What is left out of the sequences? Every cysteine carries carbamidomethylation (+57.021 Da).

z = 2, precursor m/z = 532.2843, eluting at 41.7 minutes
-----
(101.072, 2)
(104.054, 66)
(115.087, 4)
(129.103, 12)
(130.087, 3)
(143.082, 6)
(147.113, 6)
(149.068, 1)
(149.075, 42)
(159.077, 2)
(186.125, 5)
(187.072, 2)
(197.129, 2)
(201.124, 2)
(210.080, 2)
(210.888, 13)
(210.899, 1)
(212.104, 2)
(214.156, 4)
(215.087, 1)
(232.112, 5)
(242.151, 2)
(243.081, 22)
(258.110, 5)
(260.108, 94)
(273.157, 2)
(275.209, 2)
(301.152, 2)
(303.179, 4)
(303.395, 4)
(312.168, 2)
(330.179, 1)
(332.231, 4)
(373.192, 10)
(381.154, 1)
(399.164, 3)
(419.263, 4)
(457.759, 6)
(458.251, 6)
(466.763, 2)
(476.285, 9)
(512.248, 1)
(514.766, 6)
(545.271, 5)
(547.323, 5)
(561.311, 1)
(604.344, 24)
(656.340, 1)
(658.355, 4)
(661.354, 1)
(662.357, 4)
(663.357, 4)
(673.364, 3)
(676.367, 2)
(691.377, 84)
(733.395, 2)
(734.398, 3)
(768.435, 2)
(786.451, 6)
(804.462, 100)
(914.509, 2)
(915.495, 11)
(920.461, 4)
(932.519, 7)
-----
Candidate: MQISGAGSGKK
Confidence: 99%
PTMs: none; Precursor mass error: +4.6 ppm; Matched intensity: 78%; Backbone bonds with an ion: 10 of 10; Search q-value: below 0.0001; Taxon: Drosophila melanogaster; Residues the ladder does not order: none
Labelled peaks:
-----
(101.072, 2) "imm. Q"
(104.054, 66) "imm. M"
(115.087, 4) "?"
(129.103, 12) "y1-H2O"
(130.087, 3) "y1-NH3"
(143.082, 6) "?"
(147.113, 6) "y1"
(149.068, 1) "?"
(149.075, 42) "?"
(159.077, 2) "?"
(186.125, 5) "internal GK"
(187.072, 2) "?"
(197.129, 2) "?"
(201.124, 2) "internal IS"
(210.080, 2) "?"
(210.888, 13) "?"
(210.899, 1) "?"
(212.104, 2) "?"
(214.156, 4) "internal QI-CO"
(215.087, 1) "?"
(232.112, 5) "a2"
(242.151, 2) "internal QI"
(243.081, 22) "b2-NH3"
(258.110, 5) "?"
(260.108, 94) "b2"
(273.157, 2) "internal SGK"
(275.209, 2) "y2"
(301.152, 2) "?"
(303.179, 4) "?"
(303.395, 4) "?"
(312.168, 2) "?"
(330.179, 1) "internal GSGK"
(332.231, 4) "y3"
(373.192, 10) "b3"
(381.154, 1) "?"
(399.164, 3) "?"
(419.263, 4) "y4"
(457.759, 6) "y10-H2O^2"
(458.251, 6) "y10-NH3^2"
(466.763, 2) "y10^2"
(476.285, 9) "y5"
(512.248, 1) "?"
(514.766, 6) "?"
(545.271, 5) "?"
(547.323, 5) "y6"
(561.311, 1) "?"
(604.344, 24) "y7"
(656.340, 1) "?"
(658.355, 4) "?"
(661.354, 1) "?"
(662.357, 4) "?"
(663.357, 4) "?"
(673.364, 3) "y8-H2O"
(676.367, 2) "?"
(691.377, 84) "y8"
(733.395, 2) "?"
(734.398, 3) "?"
(768.435, 2) "?"
(786.451, 6) "y9-H2O"
(804.462, 100) "y9"
(914.509, 2) "y10-H2O"
(915.495, 11) "y10-NH3"
(920.461, 4) "?"
(932.519, 7) "y10"
-----

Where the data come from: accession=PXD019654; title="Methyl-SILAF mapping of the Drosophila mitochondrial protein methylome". Material from Drosophila melanogaster was analysed. The proteins were cleaved with trypsin. The method of fragmentation was HCD.